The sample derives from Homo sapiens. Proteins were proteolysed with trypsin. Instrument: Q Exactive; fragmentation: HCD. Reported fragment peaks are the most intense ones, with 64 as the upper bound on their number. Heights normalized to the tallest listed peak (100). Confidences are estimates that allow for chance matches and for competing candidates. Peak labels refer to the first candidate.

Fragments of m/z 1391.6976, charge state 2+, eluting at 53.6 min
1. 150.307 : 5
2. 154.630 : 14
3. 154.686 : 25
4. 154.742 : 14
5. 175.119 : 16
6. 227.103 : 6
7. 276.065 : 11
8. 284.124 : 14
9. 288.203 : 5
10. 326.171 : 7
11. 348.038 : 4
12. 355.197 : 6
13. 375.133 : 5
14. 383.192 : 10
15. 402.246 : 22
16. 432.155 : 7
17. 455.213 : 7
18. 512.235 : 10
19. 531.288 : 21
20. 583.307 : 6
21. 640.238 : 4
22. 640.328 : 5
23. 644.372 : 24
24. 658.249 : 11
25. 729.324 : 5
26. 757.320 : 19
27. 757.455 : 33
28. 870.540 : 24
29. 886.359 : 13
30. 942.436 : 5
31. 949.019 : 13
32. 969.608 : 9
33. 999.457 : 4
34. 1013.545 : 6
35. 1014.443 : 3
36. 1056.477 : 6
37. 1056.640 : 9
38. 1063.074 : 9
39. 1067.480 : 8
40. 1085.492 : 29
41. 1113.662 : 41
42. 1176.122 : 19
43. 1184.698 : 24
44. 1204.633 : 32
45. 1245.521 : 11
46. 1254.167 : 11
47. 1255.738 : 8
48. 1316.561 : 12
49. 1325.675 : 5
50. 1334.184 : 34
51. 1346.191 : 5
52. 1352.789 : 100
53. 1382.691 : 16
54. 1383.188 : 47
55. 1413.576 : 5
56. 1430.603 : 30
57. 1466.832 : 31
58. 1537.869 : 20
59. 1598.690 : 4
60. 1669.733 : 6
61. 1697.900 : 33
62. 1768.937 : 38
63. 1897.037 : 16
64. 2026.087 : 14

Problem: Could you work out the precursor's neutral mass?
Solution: By the relation M = (m/z − 1.00728) × 2, M is 2781.381 Da.

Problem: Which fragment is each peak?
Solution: 175.119 (y1), 288.203 (y2), 402.246 (y3), 531.288 (y4), 644.372 (y5), 757.455 (y6), 870.540 (y7), 969.608 (y8), 1056.640 (y9), 1113.662 (y10), 1184.698 (y11), 1255.738 (y12), 1352.789 (y13), 1466.832 (y14), 1537.869 (y15), 1697.900 (y16), 1768.937 (y17), 1897.037 (y18), 949.019 (y18++), 2026.087 (y19), 1013.545 (y19++), 1063.074 (y20++), 1176.122 (y22++), 1204.633 (y23++), 1254.167 (y24++), 1334.184 (y25++), 276.065 (b2), 375.133 (b3), 432.155 (b4), 658.249 (b6), 757.320 (b7), 886.359 (b8), 1085.492 (b10), 1245.521 (b11), 1316.561 (b12), 1430.603 (b13), 1598.690 (b15), 1669.733 (b16), 1325.675 (y25-NH3++), 640.238 (b6-H2O), 1067.480 (b10-H2O), 1413.576 (b13-NH3), 729.324 (a7), 1382.691 (prec-H2O++), 1383.188 (prec-NH3++), 227.103 (internal-PE), 284.124 (internal-GPE), 326.171 (internal-PEV), 383.192 (internal-VGPE), 455.213 (internal-PEVE), 583.307 (internal-PEVEK)

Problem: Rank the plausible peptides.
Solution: DC(+57.02)VGPEVEKAC(+57.02)ANPAAGSVILLENLR
Match confidence: almost certain, 99%

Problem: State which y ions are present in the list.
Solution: y1, y2, y3, y4, y5, y6, y7, y8, y9, y10, y11, y12, y13, y14, y15, y16, y17, y18, y19, y20, y22, y23, y24 and y25.